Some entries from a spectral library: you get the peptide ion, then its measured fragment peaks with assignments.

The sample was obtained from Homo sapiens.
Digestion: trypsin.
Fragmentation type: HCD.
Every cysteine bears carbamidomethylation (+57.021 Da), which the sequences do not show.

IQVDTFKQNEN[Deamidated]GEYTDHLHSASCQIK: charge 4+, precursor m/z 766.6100
101.071 / 219 = imm Q
102.055 / 105 = imm E
110.072 / 609 = imm H
115.087 / 85
120.081 / 471 = imm F
129.102 / 999 = y1-H2O
130.086 / 233 = y1-NH3
131.118 / 374
136.076 / 752 = imm Y
147.113 / 377 = y1
157.133 / 96
173.128 / 85
175.119 / 230
183.113 / 101
185.129 / 79
187.144 / 293
197.129 / 89
199.072 / 49 = internal-DT-H2O
200.139 / 162
208.097 / 87
211.143 / 74
215.139 / 280
217.082 / 89 = internal-DT
225.098 / 163 = internal-HS
225.123 / 220 = b2-NH3
226.083 / 71 = internal-NE-H2O
226.119 / 162
242.150 / 483 = b2
244.094 / 50 = internal-NE
244.165 / 98
251.150 / 90 = internal-HL
260.197 / 94 = y2
265.119 / 119 = internal-YT
298.138 / 50 = internal-VDT-H2O
316.149 / 73 = internal-VDT
527.283 / 356
547.232 / 100
635.319 / 95 = y5
692.388 / 120
701.510 / 92
706.350 / 89 = y6
719.372 / 80
735.358 / 103
780.366 / 111 = y13^2
787.345 / 80 = y20^3
793.387 / 236 = y7
798.388 / 94
813.401 / 91
863.430 / 167
864.413 / 83
873.388 / 199 = y15^2
895.439 / 87
925.433 / 91
926.437 / 98
927.441 / 123
930.450 / 324 = y8
930.909 / 81 = y16^2
931.435 / 217
971.470 / 49
1040.528 / 97
1043.524 / 100 = y9
1074.556 / 85 = b9
1104.540 / 65
1180.568 / 79 = y10
Conf.: very high, 98%

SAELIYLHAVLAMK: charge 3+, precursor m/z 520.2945
110.072 / 86 = imm H
129.103 / 123 = y1-H2O
130.087 / 95 = y1-NH3
131.082 / 999 = a2
136.076 / 160 = imm Y
147.113 / 176 = y1
149.045 / 56
159.077 / 607 = b2
167.056 / 115
173.092 / 52 = internal-AE-CO
197.129 / 71
199.181 / 124 = internal-LI-CO
201.087 / 79 = internal-AE
209.103 / 42 = internal-HA
215.139 / 203 = internal-EL-CO
225.124 / 46 = internal-EL-H2O
227.175 / 92 = internal-LI
243.134 / 260 = internal-EL
249.160 / 169 = internal-IY-CO
251.150 / 42 = internal-LH
277.155 / 125 = internal-IY
278.154 / 144 = y2
281.050 / 42
288.119 / 272 = b3
299.062 / 467
301.060 / 126
314.171 / 47 = internal-AEL
338.208 / 62 = internal-ELI-H2O
344.976 / 76
349.191 / 100 = y3
356.218 / 105 = internal-ELI
359.030 / 47
360.030 / 66
385.224 / 306 = y7^2
390.240 / 66 = internal-LIY
401.203 / 53 = b4
414.213 / 58 = internal-YLH
415.037 / 61
416.037 / 121
421.256 / 65 = internal-LHAV
441.765 / 148 = y8^2
462.275 / 122 = y4
485.249 / 45 = internal-YLHA
492.290 / 85
523.297 / 350 = y9^2
561.344 / 108 = y5
579.839 / 286 = y10^2
584.320 / 61
605.379 / 54
623.335 / 63
632.380 / 298 = y6
636.381 / 150 = y11^2
691.897 / 127 = y12-H2O^2
697.400 / 77
700.903 / 123 = y12^2
736.422 / 52 = y13^2
768.442 / 92
769.438 / 493 = y7
840.462 / 49
881.528 / 51
882.524 / 261 = y8
1045.587 / 278 = y9
1123.661 / 43
1158.671 / 50 = y10
Conf.: very high, 99%

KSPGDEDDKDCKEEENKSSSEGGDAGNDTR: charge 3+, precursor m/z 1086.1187
129.102 / 339
175.119 / 59 = y1
198.123 / 92 = b2-H2O
216.134 / 96 = b2
270.108 / 97 = internal-PGD
276.166 / 999 = y2
399.151 / 58 = internal-PGDE
485.235 / 76 = b5
514.176 / 114 = internal-PGDED
629.204 / 119 = internal-PGDEDD
633.293 / 519 = y6
690.802 / 117 = y14^2
729.302 / 96 = b7
747.821 / 91 = y15^2
748.321 / 112 = y7
812.341 / 74 = y16^2
844.328 / 94 = b8
862.364 / 295 = y9
872.322 / 93
876.862 / 117 = y17^2
882.353 / 79
895.359 / 109
938.877 / 180 = b16^2
982.385 / 77
991.404 / 143 = y10
1002.727 / 82
1002.918 / 105 = b17^2
1008.401 / 112
1014.407 / 634 = y28^3
1037.744 / 173
1043.421 / 199 = y29^3
1047.427 / 58
1074.767 / 99
1076.937 / 80 = y20-NH3^2
1078.441 / 124 = y11
1080.106 / 96 = prec-H2O^3
1080.445 / 305 = prec-NH3^3
1090.438 / 68
1142.952 / 75 = y21^2
1165.471 / 249 = y12
1197.987 / 60 = b21^2
1205.465 / 83
1206.999 / 93 = y22^2
1207.512 / 184
1235.469 / 62 = y13-NH3
1252.500 / 453 = y13
1264.516 / 90 = y23^2
1312.520 / 62 = b24^2
1313.027 / 141 = y24-H2O^2
1323.032 / 60
1377.543 / 60 = y25-H2O^2
1380.590 / 103 = y14
1383.525 / 200
1386.555 / 126 = y25^2
1418.534 / 65
1473.067 / 103
1482.083 / 64 = b28-H2O^2
1486.594 / 66 = b13-H2O
1491.080 / 94 = b28^2
1491.587 / 236 = b28^2 isotope
1494.622 / 97 = y15
1512.594 / 129 = y28-NH3^2
1521.102 / 155 = y28^2
1556.100 / 60 = y29-NH3^2
Conf.: very high, 99%